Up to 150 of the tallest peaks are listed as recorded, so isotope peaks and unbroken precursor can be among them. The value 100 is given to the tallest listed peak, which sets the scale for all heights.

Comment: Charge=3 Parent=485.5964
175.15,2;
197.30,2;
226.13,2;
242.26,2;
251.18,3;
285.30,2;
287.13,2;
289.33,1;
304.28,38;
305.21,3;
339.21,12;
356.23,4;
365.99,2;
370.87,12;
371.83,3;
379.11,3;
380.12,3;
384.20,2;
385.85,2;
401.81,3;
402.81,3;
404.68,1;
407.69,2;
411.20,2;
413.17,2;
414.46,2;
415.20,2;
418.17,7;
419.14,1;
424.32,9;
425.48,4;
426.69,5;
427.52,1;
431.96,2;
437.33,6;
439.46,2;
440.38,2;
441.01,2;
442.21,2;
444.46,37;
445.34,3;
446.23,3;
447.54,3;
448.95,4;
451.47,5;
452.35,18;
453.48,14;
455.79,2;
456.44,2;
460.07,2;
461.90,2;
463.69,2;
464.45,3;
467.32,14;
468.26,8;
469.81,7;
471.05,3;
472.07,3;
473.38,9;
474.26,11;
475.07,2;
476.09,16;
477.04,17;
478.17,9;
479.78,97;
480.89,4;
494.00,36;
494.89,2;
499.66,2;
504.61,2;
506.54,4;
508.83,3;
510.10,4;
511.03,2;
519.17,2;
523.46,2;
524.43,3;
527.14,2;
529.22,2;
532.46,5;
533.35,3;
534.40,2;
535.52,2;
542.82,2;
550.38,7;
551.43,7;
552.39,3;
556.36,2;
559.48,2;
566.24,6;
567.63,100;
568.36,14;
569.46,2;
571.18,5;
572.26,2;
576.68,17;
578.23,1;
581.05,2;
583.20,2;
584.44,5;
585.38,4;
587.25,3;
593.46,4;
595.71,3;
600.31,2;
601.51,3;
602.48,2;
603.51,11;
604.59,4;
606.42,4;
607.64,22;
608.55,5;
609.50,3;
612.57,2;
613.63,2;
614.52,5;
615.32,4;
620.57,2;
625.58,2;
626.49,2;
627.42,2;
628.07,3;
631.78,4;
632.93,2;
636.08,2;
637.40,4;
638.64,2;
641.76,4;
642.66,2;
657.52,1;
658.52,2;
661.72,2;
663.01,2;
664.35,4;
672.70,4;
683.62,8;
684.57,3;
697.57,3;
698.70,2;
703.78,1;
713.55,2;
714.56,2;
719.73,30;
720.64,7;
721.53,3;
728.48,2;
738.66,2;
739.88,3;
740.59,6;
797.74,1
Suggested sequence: QLNLVFHALDER
Chance of being right: 99%
Elemental formula: C65H103N19O19 | Calculated monoisotopic mass: 1453.7678 Da | Matched intensity: 47%
Interpreted peaks:
- y1+, 175.15
- y2+, 304.28
- b3-NH3+, 339.21
- b3+, 356.23
- y6++, 370.87
- y7++, 444.46
- b4-NH3+, 452.35
- prec-H2O+++, 479.78
- y8++, 494.00
- y4+, 532.46
- b10-H2O++, 567.63
- b5+, 568.36
- b5+ 13C, 569.46
- b10++, 576.68
- y5+, 603.51
- y5+ 13C, 604.59
- y10++, 607.64

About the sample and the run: The sample under study is from Selaginella moellendorffii. Conditions of this sample: run type: fraction series; material: green tissue; extract: native protein extract, size exclusion chromatography; fraction: SEC fraction 04. Proteolytic enzyme: trypsin. The mass spectrometer used for acquisition was Orbitrap Fusion Lumos. The fragment scans are low resolution (about ±0.5 m/z).